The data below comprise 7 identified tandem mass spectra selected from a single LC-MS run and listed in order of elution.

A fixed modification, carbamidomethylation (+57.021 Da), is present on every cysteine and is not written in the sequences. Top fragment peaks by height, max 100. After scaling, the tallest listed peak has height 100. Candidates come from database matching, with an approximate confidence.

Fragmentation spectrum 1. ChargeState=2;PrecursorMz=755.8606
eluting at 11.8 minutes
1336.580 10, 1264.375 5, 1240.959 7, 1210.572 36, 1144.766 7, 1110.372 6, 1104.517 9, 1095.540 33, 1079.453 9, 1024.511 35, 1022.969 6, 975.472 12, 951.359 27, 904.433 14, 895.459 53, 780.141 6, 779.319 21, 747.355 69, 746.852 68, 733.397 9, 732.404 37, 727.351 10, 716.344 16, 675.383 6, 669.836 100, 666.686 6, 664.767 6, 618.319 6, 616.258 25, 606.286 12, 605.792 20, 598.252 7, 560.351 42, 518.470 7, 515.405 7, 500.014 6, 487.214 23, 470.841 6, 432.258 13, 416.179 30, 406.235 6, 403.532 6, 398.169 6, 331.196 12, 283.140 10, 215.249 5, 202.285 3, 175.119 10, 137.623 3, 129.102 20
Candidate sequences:
1. GDKDAEYGDKGTVR, confident, 99%
Formula: C62H99N19O25
Observed mass: 1509.707 Da
Explained peaks: y1 (175.119); y4 (432.258); y5 (560.351); y6 (675.383); y7 (732.404); y8 (895.459); y9 (1024.511); y10 (1095.540); y11 (1210.572); y11++ (605.792); y12++ (669.836); y13++ (727.351); b4 (416.179); b5 (487.214); b6 (616.258); b7 (779.319); b9 (951.359); b10 (1079.453); b13 (1336.580); b3-H2O (283.140); b4-H2O (398.169); b6-H2O (598.252); parent-H2O++ (746.852); parent-NH3++ (747.355)

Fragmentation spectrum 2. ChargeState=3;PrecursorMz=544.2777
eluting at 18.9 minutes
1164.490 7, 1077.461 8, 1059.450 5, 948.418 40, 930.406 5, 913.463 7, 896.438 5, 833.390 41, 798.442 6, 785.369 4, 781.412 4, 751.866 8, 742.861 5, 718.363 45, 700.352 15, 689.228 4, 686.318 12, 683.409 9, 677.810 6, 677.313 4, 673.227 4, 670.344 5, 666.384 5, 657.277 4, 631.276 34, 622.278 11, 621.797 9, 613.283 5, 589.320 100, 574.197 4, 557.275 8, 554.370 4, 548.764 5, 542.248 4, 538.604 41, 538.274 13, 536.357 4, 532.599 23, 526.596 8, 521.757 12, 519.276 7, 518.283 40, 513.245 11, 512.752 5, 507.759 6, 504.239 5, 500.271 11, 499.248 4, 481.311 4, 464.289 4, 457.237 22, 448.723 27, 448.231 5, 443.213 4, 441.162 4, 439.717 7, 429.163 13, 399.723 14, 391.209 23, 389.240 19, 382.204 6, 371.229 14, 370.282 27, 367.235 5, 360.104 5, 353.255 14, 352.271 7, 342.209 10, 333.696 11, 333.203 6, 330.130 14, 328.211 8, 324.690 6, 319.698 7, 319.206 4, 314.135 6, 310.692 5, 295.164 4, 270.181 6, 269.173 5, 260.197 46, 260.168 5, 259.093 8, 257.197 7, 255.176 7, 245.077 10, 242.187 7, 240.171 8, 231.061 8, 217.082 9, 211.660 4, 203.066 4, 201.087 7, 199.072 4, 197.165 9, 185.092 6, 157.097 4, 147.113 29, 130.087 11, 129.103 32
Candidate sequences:
1. KKLPSEDDEAEELK, confident, 99%
Formula: C69H115N17O28
Observed mass: 1629.811 Da
Explained peaks: y1 (147.113); y2 (260.197); y3 (389.240); y4 (518.283); y5 (589.320); y5++ (295.164); y6 (718.363); y7 (833.390); y8 (948.418); y9 (1077.461); y10 (1164.490); y11++ (631.276); y13++ (751.866); b2 (257.197); b2++ (129.103); b3 (370.282); b5 (554.370); b6 (683.409); b6++ (342.209); b7 (798.442); b7++ (399.723); b8 (913.463); b8++ (457.237); b9++ (521.757); b10++ (557.275); b11++ (621.797); b12++ (686.318); b13++ (742.861); y1-NH3 (130.087); y2-H2O (242.187); y3-H2O (371.229); y4-H2O (500.271); y6-H2O (700.352); y8-H2O (930.406); y9-H2O (1059.450); b2-NH3 (240.171); b3-H2O (352.271); b3-NH3 (353.255); b5-H2O (536.357); b5-NH3++ (269.173); b6-NH3 (666.384); b6-H2O++ (333.203); b6-NH3++ (333.696); b7-NH3 (781.412); b7-NH3++ (391.209); b8-NH3 (896.438); b8-H2O++ (448.231); b8-NH3++ (448.723); b9-H2O++ (512.752); b9-NH3++ (513.245); b10-NH3++ (548.764); b11-NH3++ (613.283); b12-H2O++ (677.313); b12-NH3++ (677.810); parent-H2O+++ (538.274); parent-NH3+++ (538.604); int. PS-CO (157.097); int. PS (185.092); int. SE-H2O (199.072); int. EA (201.087); int. DD-CO (203.066); int. SE (217.082); int. DD (231.061); int. ED (245.077); int. EE (259.093); int. PSE (314.135); int. EAE (330.130); int. EDD (360.104); int. PSED (429.163); int. AEEL (443.213); int. PSEDDE (673.227)

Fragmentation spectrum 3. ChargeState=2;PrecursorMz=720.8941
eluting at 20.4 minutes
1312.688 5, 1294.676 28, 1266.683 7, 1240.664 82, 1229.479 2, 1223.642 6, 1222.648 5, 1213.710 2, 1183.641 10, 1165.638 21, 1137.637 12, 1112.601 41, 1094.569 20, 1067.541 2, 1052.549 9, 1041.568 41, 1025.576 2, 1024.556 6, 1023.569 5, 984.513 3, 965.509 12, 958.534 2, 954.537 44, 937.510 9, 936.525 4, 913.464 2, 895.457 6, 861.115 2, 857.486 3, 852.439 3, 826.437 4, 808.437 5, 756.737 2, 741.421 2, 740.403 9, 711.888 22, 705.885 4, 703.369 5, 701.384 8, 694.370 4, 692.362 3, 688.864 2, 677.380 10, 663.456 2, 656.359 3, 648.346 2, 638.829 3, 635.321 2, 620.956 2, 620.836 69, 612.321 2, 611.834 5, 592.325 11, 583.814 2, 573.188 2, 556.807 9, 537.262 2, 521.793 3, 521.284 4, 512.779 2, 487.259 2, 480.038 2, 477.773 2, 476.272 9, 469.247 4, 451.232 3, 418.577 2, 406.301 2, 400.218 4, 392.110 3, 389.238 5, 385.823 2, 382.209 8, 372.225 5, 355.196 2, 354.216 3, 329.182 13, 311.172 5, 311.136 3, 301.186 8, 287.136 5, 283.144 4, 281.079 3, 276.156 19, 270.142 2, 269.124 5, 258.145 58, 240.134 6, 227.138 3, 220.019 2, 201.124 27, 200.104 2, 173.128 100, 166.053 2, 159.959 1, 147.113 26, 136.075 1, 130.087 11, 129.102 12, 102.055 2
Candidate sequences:
1. SIGAASPRPQSLEK, confident, 99%
Formula: C61H105N19O21
Observed mass: 1439.774 Da
Explained peaks: y1 (147.113); y2 (276.156); y3 (389.238); y4 (476.272); y6 (701.384); y7 (857.486); y8 (954.537); y8++ (477.773); y9 (1041.568); y9++ (521.284); y10 (1112.601); y10++ (556.807); y11 (1183.641); y11++ (592.325); y12 (1240.664); y12++ (620.836); y13++ (677.380); b2 (201.124); b3 (258.145); b4 (329.182); b5 (400.218); b8 (740.403); b10 (965.509); b11 (1052.549); b12 (1165.638); b13 (1294.676); y1-H2O (129.102); y1-NH3 (130.087); y8-H2O (936.525); y8-NH3 (937.510); y9-NH3++ (512.779); y11-NH3++ (583.814); y12-H2O (1222.648); y12-NH3 (1223.642); y12-H2O++ (611.834); y12-NH3++ (612.321); b3-H2O (240.134); b4-H2O (311.172); b5-H2O (382.209); a2 (173.128); a4 (301.186); a5 (372.225); a11 (1024.556); a12 (1137.637); a13 (1266.683); parent-H2O++ (711.888); int. GAA (200.104); int. GAAS (287.136); immonium E (102.055)

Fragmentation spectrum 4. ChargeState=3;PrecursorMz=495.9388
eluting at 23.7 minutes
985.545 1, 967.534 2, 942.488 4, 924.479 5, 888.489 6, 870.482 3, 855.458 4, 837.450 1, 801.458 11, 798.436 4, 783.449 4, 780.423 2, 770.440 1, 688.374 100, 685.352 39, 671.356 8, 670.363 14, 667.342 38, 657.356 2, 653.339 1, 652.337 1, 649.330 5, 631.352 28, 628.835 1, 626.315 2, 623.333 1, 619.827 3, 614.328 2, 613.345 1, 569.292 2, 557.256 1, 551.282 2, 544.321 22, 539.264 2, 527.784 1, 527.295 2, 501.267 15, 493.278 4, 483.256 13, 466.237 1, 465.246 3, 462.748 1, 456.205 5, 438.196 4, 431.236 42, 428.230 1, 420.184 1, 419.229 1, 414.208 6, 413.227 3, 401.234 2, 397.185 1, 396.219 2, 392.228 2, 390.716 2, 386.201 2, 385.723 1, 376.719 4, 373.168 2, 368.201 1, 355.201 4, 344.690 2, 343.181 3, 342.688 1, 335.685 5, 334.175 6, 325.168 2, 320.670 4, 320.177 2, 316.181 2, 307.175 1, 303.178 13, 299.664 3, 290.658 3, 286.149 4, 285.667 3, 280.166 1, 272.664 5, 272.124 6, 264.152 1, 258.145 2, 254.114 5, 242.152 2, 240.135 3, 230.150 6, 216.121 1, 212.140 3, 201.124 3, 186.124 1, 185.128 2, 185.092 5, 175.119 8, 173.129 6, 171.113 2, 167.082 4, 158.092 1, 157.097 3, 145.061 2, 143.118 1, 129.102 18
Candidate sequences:
1. KTPSSPSLGSLQQR, confident, 99%
Formula: C62H108N20O22
Observed mass: 1484.795 Da
Explained peaks: y1 (175.119); y2 (303.178); y3 (431.236); y3++ (216.121); y4 (544.321); y4++ (272.664); y5 (631.352); y5++ (316.181); y6 (688.374); y6++ (344.690); y7 (801.458); y7++ (401.234); y8 (888.489); y9 (985.545); y9++ (493.278); y12++ (628.835); b2 (230.150); b5 (501.267); b6++ (299.664); b7 (685.352); b7++ (343.181); b8 (798.436); b9 (855.458); b9++ (428.230); b10 (942.488); y1-NH3 (158.092); y2-NH3 (286.149); y3-H2O (413.227); y3-NH3 (414.208); y4-NH3 (527.295); y4-NH3++ (264.152); y5-H2O (613.345); y5-NH3 (614.328); y5-H2O++ (307.175); y6-H2O (670.363); y6-H2O++ (335.685); y7-H2O (783.449); y7-H2O++ (392.228); y8-H2O (870.482); y9-H2O (967.534); y10-H2O++ (527.784); y12-H2O++ (619.827); b2-H2O (212.140); b5-H2O (483.256); b6-H2O++ (290.658); b7-H2O (667.342); b7-H2O++ (334.175); b8-H2O (780.423); b8-H2O++ (390.716); b9-H2O (837.450); b9-H2O++ (419.229); b10-H2O (924.479); b10-H2O++ (462.748); a7 (657.356); a8 (770.440); int. LG-CO (143.118); int. GS (145.061); int. PS-CO (157.097); int. PS-H2O (167.082); int. LG (171.113); int. SL-CO (173.129); int. PS (185.092); int. SL (201.124); int. SLG-H2O (240.135); int. LQ (242.152); int. PSS-H2O (254.114); int. SLG (258.145); int. PSS (272.124); int. GSLQ (386.201); int. PSSPSL (569.292)

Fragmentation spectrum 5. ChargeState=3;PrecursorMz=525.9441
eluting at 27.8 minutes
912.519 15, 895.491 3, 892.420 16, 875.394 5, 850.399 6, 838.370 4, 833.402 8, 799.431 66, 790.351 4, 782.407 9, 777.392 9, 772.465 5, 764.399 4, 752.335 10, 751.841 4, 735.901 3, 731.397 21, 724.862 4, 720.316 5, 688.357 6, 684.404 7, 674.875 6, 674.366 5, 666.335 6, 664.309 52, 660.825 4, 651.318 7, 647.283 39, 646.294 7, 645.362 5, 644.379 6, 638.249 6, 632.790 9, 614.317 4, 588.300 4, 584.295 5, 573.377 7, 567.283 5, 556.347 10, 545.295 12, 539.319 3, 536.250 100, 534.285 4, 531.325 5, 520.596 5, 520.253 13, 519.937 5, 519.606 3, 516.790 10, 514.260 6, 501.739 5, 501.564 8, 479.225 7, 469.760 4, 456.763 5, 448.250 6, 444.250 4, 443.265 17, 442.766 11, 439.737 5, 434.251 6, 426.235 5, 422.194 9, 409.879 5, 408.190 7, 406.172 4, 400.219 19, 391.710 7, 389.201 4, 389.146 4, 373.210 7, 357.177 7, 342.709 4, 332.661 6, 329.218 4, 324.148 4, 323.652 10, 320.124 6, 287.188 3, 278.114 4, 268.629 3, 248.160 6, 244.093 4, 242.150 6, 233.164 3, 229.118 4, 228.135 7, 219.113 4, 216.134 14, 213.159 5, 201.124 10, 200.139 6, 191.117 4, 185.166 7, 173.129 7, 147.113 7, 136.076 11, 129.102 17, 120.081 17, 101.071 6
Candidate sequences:
1. SKINLQDLQGACTK, confident, 99%
Formula: C65H114N20O23S
Observed mass: 1574.810 Da
Explained peaks: y1 (147.113); y2 (248.160); y3 (408.190); y4 (479.225); y5 (536.250); y5++ (268.629); y6 (664.309); y6++ (332.661); y7 (777.392); y7++ (389.201); y8 (892.420); y10++ (567.283); b2 (216.134); b3 (329.218); b4 (443.265); b5 (556.347); b6 (684.404); b6++ (342.709); b7 (799.431); b7++ (400.219); b8 (912.519); b8++ (456.763); y1-H2O (129.102); y6-H2O (646.294); y6-NH3 (647.283); y6-H2O++ (323.652); y6-NH3++ (324.148); y8-NH3 (875.394); y9-H2O++ (501.739); b4-NH3 (426.235); b5-NH3 (539.319); b7-NH3 (782.407); b7-NH3++ (391.710); b8-NH3 (895.491); b8-NH3++ (448.250); parent-H2O+++ (519.937); int. IN-CO (200.139); int. DL-CO (201.124); int. IN (228.135); int. DL (229.118); int. LQ (242.150); int. QD (244.093); int. LQD (357.177); immonium Q (101.071)

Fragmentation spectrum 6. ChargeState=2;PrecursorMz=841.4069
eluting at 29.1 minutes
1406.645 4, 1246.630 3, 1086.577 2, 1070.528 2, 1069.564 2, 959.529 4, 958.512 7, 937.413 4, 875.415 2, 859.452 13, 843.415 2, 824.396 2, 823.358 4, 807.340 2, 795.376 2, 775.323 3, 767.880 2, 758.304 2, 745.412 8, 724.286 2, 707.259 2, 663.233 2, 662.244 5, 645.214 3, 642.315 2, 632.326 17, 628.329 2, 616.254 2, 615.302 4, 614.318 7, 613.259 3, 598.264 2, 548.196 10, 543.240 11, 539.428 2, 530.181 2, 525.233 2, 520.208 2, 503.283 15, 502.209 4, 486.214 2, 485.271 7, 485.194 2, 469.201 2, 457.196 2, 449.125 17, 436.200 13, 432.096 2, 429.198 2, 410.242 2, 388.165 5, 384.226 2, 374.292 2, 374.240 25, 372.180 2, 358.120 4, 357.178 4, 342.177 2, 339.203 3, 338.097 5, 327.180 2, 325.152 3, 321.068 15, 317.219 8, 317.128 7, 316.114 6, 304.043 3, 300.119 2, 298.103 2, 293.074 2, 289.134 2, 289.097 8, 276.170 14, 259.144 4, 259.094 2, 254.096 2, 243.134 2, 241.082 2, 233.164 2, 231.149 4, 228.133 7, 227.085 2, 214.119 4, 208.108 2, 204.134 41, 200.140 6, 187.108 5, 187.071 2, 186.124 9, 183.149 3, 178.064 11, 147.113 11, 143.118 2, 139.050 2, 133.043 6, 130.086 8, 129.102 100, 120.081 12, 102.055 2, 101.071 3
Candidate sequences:
1. FKCCQVNIEEGLGK, confident, 99%
Formula: C71H116N20O23S2
Observed mass: 1680.799 Da
Explained peaks: y1 (147.113); y2 (204.134); y3 (317.219); y4 (374.240); y5 (503.283); y6 (632.326); y7 (745.412); y8 (859.452); y9 (958.512); y10 (1086.577); y12 (1406.645); y13++ (767.880); b2 (276.170); b3 (436.200); b5 (724.286); b6 (823.358); b7 (937.413); b7++ (469.201); y1-H2O (129.102); y1-NH3 (130.086); y2-H2O (186.124); y2-NH3 (187.108); y5-H2O (485.271); y6-H2O (614.318); y6-NH3 (615.302); y10-NH3 (1069.564); b2-NH3 (259.144); b5-NH3 (707.259); int. EG (187.071); int. QV-CO (200.140); int. VN (214.119); int. QV (228.133); int. EE-H2O (241.082); int. IE (243.134); int. EE (259.094); int. CQ (289.097); int. KC (289.134); int. CC-CO (293.074); int. EEG-H2O (298.103); int. EEG (316.114); int. CC (321.068); int. QVN (342.177); int. NIE (357.178); int. IEE (372.180); int. CQV (388.165); int. IEEG (429.198); int. CCQ (449.125); int. CQVN (502.209); int. CCQV (548.196); immonium Q (101.071); immonium E (102.055); immonium F (120.081); immonium C(cam) (133.043)

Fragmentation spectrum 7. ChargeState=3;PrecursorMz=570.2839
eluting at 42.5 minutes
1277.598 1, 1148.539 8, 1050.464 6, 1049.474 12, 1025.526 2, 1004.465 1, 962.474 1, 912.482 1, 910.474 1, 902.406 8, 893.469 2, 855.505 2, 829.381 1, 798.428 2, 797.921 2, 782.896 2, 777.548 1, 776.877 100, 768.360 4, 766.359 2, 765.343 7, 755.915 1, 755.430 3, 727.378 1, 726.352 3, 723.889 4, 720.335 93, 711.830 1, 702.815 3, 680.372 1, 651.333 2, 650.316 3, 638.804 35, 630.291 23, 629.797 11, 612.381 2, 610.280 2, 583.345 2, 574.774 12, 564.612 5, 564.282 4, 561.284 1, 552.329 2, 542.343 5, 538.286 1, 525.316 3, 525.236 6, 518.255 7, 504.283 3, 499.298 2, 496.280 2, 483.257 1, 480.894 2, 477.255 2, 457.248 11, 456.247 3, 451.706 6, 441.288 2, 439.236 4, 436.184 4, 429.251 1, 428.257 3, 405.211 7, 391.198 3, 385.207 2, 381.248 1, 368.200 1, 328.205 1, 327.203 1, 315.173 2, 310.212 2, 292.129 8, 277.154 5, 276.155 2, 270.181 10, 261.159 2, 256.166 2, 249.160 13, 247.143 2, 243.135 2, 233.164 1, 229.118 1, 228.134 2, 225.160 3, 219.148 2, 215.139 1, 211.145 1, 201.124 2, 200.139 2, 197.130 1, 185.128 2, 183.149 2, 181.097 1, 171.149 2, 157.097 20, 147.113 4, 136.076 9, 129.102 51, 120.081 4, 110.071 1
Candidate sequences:
1. GVLYQVFHDTICEK, confident, 99%
Formula: C77H117N19O23S
Observed mass: 1707.830 Da
Explained peaks: y1 (147.113); y2 (276.155); y3 (436.184); y5 (650.316); y6 (765.343); y7 (902.406); y7++ (451.706); y8 (1049.474); y8++ (525.236); y9 (1148.539); y9++ (574.774); y10++ (638.804); y11++ (720.335); y12++ (776.877); y12+++ (518.255); b2 (157.097); b3 (270.181); y10-H2O++ (629.797); y10-NH3++ (630.291); y12-NH3++ (768.360); a2 (129.102); parent-H2O+++ (564.282); parent-NH3+++ (564.612); int. TI-H2O (197.130); int. QV-CO (200.139); int. TI (215.139); int. VF-CO (219.148); int. QV (228.134); int. VF (247.143); int. LY-CO (249.160); int. LY (277.154); int. YQ (292.129); int. YQV (391.198); int. LYQ (405.211); int. VLYQ (504.283); immonium H (110.071); immonium F (120.081); immonium Y (136.076)

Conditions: The sample: run type: standard. The technique used to fragment the peptides was HCD. These are synthetic peptides, not a digest.